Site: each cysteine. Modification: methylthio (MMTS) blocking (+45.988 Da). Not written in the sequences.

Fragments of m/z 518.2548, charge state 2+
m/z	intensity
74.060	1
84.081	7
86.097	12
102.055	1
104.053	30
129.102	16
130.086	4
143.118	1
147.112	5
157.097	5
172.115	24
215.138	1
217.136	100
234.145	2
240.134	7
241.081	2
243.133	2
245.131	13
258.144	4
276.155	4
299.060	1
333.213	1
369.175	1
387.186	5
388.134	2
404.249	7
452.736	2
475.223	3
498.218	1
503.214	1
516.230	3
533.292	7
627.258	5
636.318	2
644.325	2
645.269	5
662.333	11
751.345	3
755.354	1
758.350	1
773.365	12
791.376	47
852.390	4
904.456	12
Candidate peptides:
1. MIEEEKEK (confidence 0.99)
Formula: C43H74N10O17S | Calculated monoisotopic mass: 1034.4954 Da | Error: -0.4 ppm | Matched intensity: 82% | Bonds covered: 7 of 7 | Species: Saccharomyces cerevisiae | Observed mass: 1034.495 Da | Residues the ladder does not order: none
Peaks accounted for: 217.136 is a2, 791.376 is y6, 104.053 is immonium M, 129.102 is y1-H2O, 245.131 is b2, 86.097 is immonium L/I, 773.365 is y6-H2O, 904.456 is y7, 662.333 is y5, 533.292 is y4, 404.249 is y3, 84.081 is immonium K-NH3, 387.186 is y6-H2O++, 147.112 is y1, 258.144 is y2-H2O, 276.155 is y2, 130.086 is y1-NH3, 516.230 is int. EEEK, 475.223 is a4, 243.133 is int. IE, 388.134 is int. EEE, 452.736 is y7++, 644.325 is y5-H2O, 102.055 is immonium E, 503.214 is b4, 215.138 is int. IE-CO

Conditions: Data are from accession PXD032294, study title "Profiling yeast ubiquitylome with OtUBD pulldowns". Sample: Saccharomyces cerevisiae. The sample: material: whole cell lysate, affinity pulldown eluate; medium: YPD; time: mid-exponential phase. Proteolysis: trypsin. The mass spectrometer used for acquisition was Q Exactive.